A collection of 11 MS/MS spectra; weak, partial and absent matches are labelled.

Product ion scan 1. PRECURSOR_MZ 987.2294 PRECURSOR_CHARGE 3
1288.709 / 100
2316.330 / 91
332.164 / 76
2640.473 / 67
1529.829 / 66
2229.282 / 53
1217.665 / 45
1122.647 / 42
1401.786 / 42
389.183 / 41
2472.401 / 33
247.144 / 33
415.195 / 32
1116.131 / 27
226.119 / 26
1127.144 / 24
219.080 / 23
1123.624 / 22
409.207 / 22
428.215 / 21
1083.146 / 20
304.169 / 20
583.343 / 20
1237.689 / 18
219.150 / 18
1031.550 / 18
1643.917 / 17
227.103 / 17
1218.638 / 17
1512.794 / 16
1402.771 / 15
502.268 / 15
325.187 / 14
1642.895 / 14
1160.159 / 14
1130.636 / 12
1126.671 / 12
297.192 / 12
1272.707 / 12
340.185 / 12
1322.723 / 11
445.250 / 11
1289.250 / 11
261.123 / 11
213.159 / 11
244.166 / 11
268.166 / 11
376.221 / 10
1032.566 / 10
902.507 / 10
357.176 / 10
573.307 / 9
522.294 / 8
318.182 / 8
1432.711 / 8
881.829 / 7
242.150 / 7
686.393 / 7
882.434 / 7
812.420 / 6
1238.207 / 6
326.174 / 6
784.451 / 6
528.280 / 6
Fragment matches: no ion series assigned
Top candidate: no reliable match
Observed mass: 2958.666 Da

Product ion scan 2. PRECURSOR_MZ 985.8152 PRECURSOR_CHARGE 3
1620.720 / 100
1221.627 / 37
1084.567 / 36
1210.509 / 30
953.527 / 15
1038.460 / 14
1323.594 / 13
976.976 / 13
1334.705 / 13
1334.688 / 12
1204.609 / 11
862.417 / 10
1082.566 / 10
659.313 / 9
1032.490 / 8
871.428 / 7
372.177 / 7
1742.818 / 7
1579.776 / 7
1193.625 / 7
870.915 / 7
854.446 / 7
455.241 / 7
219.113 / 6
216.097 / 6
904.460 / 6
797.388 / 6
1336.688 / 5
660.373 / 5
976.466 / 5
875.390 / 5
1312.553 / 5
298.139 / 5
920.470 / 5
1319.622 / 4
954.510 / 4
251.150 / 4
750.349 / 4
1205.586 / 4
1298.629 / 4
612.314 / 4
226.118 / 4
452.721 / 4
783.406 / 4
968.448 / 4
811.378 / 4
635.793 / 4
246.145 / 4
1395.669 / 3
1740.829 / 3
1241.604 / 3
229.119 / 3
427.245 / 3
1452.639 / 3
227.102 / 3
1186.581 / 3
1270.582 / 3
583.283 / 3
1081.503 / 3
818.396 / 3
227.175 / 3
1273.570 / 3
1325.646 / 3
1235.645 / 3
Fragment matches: 1620.720 [y14], 1221.627 [b11], 1084.567 [b10], 1210.509 [y10], 953.527 [b9], 1038.460 [y8], 1323.594 [y11], 1334.705 [b12], 1204.609 [b11-NH3], 659.313 [y5], 1193.625 [a11], 854.446 [b8], 455.241 [b4], 219.113 [b2], 216.097 [int QS], 875.390 [y7], 298.139 [int PAE], 251.150 [int HL], 783.406 [b7], 1241.604 [y22-H2O^2], 427.245 [a4], 1452.639 [y12], 1186.581 [y21^2]
Top candidate: AFVHQSLAVMHLPAEIGDYTDFYSSR as its M+1 isotope - 90%
Mods: none; Calculated mass: 2953.4069 Da; Backbone bonds with an ion: 15 of 25; Protein: Fumarylacetoacetase isoform X1 (fah, A0AC58FY41); Location: 107-132; Observed mass: 2954.424 Da (M+1 peak)

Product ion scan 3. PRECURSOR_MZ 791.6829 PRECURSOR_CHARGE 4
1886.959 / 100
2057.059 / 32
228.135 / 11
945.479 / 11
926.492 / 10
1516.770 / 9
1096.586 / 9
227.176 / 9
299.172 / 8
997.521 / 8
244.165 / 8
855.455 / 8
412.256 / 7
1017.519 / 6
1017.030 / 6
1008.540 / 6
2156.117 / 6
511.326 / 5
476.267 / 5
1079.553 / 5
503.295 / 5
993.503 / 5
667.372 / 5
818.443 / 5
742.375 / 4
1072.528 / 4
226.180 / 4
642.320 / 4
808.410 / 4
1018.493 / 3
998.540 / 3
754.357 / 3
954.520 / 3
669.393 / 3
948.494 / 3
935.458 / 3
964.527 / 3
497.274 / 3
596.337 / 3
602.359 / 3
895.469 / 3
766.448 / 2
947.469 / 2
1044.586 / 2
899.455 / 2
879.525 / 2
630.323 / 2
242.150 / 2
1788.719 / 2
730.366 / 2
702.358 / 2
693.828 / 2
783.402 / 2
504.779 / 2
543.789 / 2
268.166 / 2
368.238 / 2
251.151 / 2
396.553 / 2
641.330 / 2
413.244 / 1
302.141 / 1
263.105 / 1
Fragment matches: 1886.959 [y19], 2057.059 [y21], 228.135 [b2], 1516.770 [y15], 299.172 [b3], 412.256 [b4], 2156.117 [y22], 511.326 [b5], 476.267 [y4], 993.503 [y20^2], 808.410 [y16^2], 935.458 [y19-NH3^2], 497.274 [int PVATQ], 596.337 [int PVATQV], 895.469 [y18^2], 879.525 [b9], 730.366 [y14^2], 268.166 [int PVA]
Top candidate: NLALVPVATQVAVPSSVGGMVRPVTGADMGIR as its M+1 isotope - 90%
Mods: none; Calculated mass: 3161.7053 Da; Backbone bonds with an ion: 14 of 31; Protein: Sdcbp protein (sdcbp2, Q803J6); Location: 74-105; Observed mass: 3162.702 Da (M+1 peak)

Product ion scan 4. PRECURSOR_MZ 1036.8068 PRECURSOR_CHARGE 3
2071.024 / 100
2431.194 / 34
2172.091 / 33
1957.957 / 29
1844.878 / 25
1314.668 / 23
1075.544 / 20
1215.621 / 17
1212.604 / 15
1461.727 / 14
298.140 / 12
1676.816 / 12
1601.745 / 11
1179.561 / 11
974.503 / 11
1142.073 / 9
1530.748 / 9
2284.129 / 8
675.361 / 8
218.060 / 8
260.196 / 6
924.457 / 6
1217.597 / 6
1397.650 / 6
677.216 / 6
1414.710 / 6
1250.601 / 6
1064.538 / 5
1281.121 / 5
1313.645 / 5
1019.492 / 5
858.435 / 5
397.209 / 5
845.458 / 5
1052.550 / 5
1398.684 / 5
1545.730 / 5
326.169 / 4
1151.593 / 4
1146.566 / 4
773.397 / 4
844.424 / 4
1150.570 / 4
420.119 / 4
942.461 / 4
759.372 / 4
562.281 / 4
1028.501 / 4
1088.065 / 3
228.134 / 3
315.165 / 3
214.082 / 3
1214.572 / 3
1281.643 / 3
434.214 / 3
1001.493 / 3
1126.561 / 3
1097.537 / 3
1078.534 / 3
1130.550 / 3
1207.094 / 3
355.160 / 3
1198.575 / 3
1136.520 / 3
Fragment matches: 2071.024 [y18], 2431.194 [y21], 2172.091 [y19], 1957.957 [y17], 1844.878 [y16], 1075.544 [y9], 1212.604 [y10], 974.503 [y8], 1142.073 [y20-NH3^2], 675.361 [y5], 218.060 [b2], 677.216 [b6], 1414.710 [y12], 1313.645 [y11], 845.458 [y7], 1150.570 [y20^2], 420.119 [b4], 562.281 [y4], 434.214 [y3], 1207.094 [y21-H2O^2]
Top candidate: GC[Carbamidomethyl]SDQEMQTLLSDLDTTHTEAVLQC[Carbamidomethyl]VR as its M+1 isotope - 95%
Mods: carbamidomethylation on C2 and carbamidomethylation on C25; Calculated mass: 3106.4005 Da; Backbone bonds with an ion: 17 of 26; Protein: COMM domain-containing protein 8 (commd8, A0JMG2); Location: 62-88; Observed mass: 3107.399 Da (M+1 peak)

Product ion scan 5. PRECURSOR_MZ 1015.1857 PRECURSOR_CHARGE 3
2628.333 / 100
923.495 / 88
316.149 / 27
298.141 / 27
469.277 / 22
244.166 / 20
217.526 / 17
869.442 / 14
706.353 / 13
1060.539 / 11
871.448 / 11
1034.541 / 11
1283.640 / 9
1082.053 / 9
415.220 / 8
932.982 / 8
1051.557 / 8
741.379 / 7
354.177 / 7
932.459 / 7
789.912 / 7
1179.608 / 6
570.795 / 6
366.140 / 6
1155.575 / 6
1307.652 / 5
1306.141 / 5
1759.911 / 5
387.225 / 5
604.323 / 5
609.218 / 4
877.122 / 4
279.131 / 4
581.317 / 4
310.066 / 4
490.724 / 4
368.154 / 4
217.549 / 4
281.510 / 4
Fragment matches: 2628.333 [y22], 923.495 [y8], 316.149 [b3], 298.141 [b3-H2O], 469.277 [y4], 244.166 [y2], 1060.539 [b18^2], 871.448 [y15-H2O^2], 1034.541 [y9-NH3], 1283.640 [b11], 415.220 [b4], 1051.557 [y9], 741.379 [int PQQIHH], 354.177 [int PQQ], 932.459 [b16^2], 1179.608 [y10], 1155.575 [b10], 1307.652 [y11], 1306.141 [y22-NH3^2], 1759.911 [y15], 387.225 [a4], 604.323 [int PQQIH]
Top candidate: VSEVPQQIHHQPVQQQQQPTQQPQPK as its M+1 isotope - 90%
Mods: none; Calculated mass: 3041.5431 Da; Backbone bonds with an ion: 10 of 25; Protein: BAG family molecular chaperone regulator 3 (bag3, A0A8M1N1F2); Location: 297-322; Observed mass: 3042.535 Da (M+1 peak)

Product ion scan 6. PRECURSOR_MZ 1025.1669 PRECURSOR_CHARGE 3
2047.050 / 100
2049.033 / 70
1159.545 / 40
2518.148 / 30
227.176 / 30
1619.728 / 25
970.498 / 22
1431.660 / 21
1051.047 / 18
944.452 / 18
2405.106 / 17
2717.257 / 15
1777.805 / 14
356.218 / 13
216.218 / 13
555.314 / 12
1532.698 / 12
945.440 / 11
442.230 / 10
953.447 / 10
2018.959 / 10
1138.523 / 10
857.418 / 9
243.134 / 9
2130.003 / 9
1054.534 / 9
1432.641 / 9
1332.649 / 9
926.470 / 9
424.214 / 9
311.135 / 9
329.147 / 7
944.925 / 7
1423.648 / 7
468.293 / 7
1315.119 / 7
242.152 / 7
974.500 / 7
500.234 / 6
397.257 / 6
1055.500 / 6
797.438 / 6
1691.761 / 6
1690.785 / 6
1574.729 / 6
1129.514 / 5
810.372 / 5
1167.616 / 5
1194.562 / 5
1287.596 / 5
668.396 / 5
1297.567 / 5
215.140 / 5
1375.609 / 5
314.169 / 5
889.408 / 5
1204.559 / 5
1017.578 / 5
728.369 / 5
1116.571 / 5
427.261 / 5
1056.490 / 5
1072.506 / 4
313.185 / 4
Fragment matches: 1619.728 [y12], 555.314 [b6], 442.230 [b5], 424.214 [b5-H2O], 974.500 [b10-NH3], 797.438 [b8], 810.372 [y12^2], 1194.562 [y19-H2O^2], 668.396 [b7]
Top candidate: LGEAALLQ[Deamidated]GHHQVVEMC[Carbamidomethyl]YQRTKNFDK - 40% or LGEAALLQGHHQVVEMC[Carbamidomethyl]YQRTKNFDK as its M+1 isotope - 15% or LGEAALLQGHHQ[Deamidated]VVEMC[Carbamidomethyl]YQRTKNFDK - 5%
Observed mass: 3072.479 Da

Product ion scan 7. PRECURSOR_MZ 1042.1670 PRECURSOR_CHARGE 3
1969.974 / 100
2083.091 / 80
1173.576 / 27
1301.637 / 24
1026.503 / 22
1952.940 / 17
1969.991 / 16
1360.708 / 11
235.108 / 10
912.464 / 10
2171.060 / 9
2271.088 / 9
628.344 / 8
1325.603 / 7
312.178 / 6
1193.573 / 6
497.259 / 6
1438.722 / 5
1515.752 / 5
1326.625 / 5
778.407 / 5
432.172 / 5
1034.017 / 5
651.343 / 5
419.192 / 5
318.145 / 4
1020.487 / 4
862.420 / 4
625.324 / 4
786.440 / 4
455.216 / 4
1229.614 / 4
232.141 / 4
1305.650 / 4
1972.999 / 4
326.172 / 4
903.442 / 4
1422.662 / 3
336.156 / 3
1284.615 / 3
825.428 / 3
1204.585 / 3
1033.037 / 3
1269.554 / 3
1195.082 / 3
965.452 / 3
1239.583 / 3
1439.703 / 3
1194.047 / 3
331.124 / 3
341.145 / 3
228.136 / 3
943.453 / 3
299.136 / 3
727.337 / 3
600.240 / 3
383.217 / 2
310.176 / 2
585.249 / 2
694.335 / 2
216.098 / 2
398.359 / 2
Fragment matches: 1969.974 [y17], 1173.576 [y10], 1301.637 [y11], 1026.503 [y9], 1952.940 [y17-NH3], 235.108 [b2], 912.464 [y8], 312.178 [y2], 1193.573 [y21^2], 497.259 [y4], 1515.752 [y13], 432.172 [int TTND], 419.192 [b4-H2O], 318.145 [b3-H2O], 625.324 [y5], 455.216 [int PIDE], 326.172 [int PID], 336.156 [b3], 1284.615 [y11-NH3], 825.428 [y7], 1033.037 [y18-H2O^2], 331.124 [int TND], 383.217 [y3], 216.098 [int TN]
Top candidate: SFTTNDADTSIPIDETLQFNSSLQNAHR as its M+2 isotope - 95%
Mods: none; Calculated mass: 3121.4588 Da; Backbone bonds with an ion: 14 of 27; Protein: Golgi SNAP receptor complex member 2 (gosr2, Q7T366); Location: 108-135; Observed mass: 3123.479 Da (M+2 peak)

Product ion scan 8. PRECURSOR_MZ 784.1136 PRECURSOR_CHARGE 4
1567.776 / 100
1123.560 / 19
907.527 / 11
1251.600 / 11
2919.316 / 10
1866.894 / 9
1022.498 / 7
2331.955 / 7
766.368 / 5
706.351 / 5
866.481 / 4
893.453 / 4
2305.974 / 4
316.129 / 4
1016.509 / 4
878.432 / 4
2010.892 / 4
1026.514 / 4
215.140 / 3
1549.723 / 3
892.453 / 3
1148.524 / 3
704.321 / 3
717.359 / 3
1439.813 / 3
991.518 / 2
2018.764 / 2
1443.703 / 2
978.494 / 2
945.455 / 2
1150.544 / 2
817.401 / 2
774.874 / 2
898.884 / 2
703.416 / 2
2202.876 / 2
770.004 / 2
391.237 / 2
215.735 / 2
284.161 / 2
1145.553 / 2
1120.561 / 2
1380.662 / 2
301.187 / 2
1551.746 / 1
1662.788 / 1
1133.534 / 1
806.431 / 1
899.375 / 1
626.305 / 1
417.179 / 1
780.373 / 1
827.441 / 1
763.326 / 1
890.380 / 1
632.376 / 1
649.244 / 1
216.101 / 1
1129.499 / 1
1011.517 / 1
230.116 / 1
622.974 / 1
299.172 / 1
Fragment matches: 1123.560 [y10], 2919.316 [y26], 866.481 [y8], 2010.892 [b18], 1026.514 [y9], 215.140 [b2], 703.416 [y7], 284.161 [b3-H2O], 301.187 [y3], 632.376 [y6]
Top candidate: TLSAGSHAEHEGK[Carbamidomethyl]PYC[Carbamidomethyl]NNPC[Carbamidomethyl]YAALFGPK - 10% or TLSAGSH[Carbamidomethyl]AEHEGKPYC[Carbamidomethyl]NNPC[Carbamidomethyl]YAALFGPK - 10% or TLSAGSHAEH[Carbamidomethyl]EGKPYC[Carbamidomethyl]NNPC[Carbamidomethyl]YAALFGPK - 10%
Observed mass: 3132.425 Da

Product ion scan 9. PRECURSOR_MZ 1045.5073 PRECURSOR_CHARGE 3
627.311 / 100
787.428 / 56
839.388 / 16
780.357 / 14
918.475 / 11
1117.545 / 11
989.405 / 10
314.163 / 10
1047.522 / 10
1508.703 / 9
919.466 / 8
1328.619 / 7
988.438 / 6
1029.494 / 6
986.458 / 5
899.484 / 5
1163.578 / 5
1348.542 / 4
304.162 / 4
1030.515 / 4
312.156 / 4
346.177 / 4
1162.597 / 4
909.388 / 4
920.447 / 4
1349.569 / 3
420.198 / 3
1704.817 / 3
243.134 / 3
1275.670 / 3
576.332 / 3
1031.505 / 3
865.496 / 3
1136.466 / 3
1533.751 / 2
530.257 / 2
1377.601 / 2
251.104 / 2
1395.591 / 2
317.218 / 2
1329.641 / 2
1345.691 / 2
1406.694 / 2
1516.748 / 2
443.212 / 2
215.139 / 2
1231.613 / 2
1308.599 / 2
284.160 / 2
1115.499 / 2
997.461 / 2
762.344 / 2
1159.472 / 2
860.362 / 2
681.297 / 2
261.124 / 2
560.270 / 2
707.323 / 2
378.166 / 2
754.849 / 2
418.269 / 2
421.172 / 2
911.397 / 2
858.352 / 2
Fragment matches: 787.428 [y8], 780.357 [b7], 918.475 [y9], 1117.545 [y11], 1508.703 [b14-H2O], 1029.494 [y10-NH3], 909.388 [b8], 576.332 [y6], 1395.591 [b13-H2O], 317.218 [y3], 1345.691 [y13], 1308.599 [b12-H2O], 762.344 [b7-H2O], 681.297 [b6], 378.166 [int VYD], 418.269 [y4], 421.172 [b4]
Top candidate: AFSDPYVETTQSSLVYDLAQMPNGTTGIK as its M+1 isotope - 80% or AFSDPYVETTQSSLVYDLAQ[Deamidated]MPNGTTGIK - 5%
Protein: Heat shock 70 kDa protein 4a (hspa4a, Q7ZU46); Location: 74-102; Observed mass: 3133.500 Da (M+1 peak)

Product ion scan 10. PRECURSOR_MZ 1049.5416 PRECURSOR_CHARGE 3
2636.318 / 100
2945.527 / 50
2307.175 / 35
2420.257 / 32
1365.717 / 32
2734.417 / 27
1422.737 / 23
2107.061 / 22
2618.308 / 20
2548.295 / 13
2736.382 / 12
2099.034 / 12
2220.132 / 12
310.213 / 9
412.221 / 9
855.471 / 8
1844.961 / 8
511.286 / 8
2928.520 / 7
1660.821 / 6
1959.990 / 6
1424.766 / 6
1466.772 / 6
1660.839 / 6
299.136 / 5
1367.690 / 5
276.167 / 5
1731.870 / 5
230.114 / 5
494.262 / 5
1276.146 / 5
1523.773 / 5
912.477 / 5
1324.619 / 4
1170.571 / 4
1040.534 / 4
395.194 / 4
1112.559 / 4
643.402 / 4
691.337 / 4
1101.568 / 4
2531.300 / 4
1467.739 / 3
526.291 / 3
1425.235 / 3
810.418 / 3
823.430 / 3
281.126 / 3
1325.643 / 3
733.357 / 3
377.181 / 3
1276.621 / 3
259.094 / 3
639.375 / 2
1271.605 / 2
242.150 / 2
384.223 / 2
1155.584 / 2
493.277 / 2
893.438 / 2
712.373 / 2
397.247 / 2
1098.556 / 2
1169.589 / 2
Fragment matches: 2636.318 [y24], 2945.527 [y27], 2307.175 [y21], 2420.257 [y22], 1422.737 [y13], 2107.061 [y19], 2618.308 [y24-H2O], 2220.132 [y20], 310.213 [int PLV], 412.221 [b4], 1844.961 [y17], 511.286 [b5], 2928.520 [y27-NH3], 1959.990 [y18], 1424.766 [y26^2], 1660.839 [y15], 299.136 [b3], 276.167 [y2], 1731.870 [y16], 494.262 [b5-NH3], 1523.773 [y14], 912.477 [y7], 395.194 [b4-NH3], 1101.568 [y20-H2O^2], 2531.300 [y23-H2O], 823.430 [b8-NH3], 281.126 [b3-H2O], 639.375 [int PLVSEL], 242.150 [int VAA], 384.223 [a4], 493.277 [b5-H2O], 712.373 [y5], 397.247 [int SPLV], 1098.556 [y9], 1169.589 [y10]
Top candidate: NSPLVSELSLFDIAHTPGVAADLSH[Carbamidomethyl]IETR - 60% or NSPLVSELSLFDIAHTPGVAADLSHIE[Carbamidomethyl]TR - 10%
Observed mass: 3145.603 Da

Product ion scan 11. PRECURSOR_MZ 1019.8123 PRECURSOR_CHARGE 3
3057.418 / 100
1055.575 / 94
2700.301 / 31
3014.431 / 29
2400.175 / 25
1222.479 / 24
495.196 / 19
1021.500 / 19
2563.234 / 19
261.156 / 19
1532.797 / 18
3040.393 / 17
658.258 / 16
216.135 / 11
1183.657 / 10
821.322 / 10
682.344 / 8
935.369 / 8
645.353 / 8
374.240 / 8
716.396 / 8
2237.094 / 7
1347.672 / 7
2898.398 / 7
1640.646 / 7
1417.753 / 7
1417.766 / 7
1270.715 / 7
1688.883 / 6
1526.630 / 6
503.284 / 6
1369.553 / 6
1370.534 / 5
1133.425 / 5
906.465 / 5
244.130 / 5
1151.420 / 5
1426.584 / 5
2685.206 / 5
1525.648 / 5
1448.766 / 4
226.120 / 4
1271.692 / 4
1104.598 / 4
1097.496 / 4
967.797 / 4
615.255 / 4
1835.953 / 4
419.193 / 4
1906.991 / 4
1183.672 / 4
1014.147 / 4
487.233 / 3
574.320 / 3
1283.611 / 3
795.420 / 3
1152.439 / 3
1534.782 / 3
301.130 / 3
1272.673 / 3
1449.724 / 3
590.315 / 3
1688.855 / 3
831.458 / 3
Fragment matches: 3057.418 [prec], 1055.575 [y10], 2700.301 [y24], 2400.175 [y22], 1222.479 [b10], 495.196 [b4], 2563.234 [y23], 261.156 [y2], 1532.797 [y14], 658.258 [b5], 216.135 [int SK], 821.322 [b6], 935.369 [b7], 645.353 [y6], 374.240 [y3], 716.396 [y7], 2237.094 [y21], 1417.766 [y13], 1270.715 [y12], 1688.883 [y16], 503.284 [y4], 1369.553 [b11], 1133.425 [b9-H2O], 244.130 [y2-NH3], 1525.648 [b13], 1835.953 [y17], 419.193 [int FGVD], 1906.991 [y18], 1183.672 [y11], 1014.147 [prec-NH3^3], 574.320 [y5], 301.130 [int HY]
Top candidate: [Carbamyl]-DAQHYYNSEAFGVDFSKPEIAAAEINK - 75%
Observed mass: 3056.415 Da

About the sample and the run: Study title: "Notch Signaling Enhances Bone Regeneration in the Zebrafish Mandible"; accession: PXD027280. Organism(s): Danio rerio. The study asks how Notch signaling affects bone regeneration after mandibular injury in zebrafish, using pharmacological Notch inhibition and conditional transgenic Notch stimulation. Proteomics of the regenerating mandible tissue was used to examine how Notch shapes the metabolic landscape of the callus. The digestion used trypsin. Data were collected on Q Exactive HF. Processing: isotope clusters collapsed and converted to charge 1; other peaks left as measured.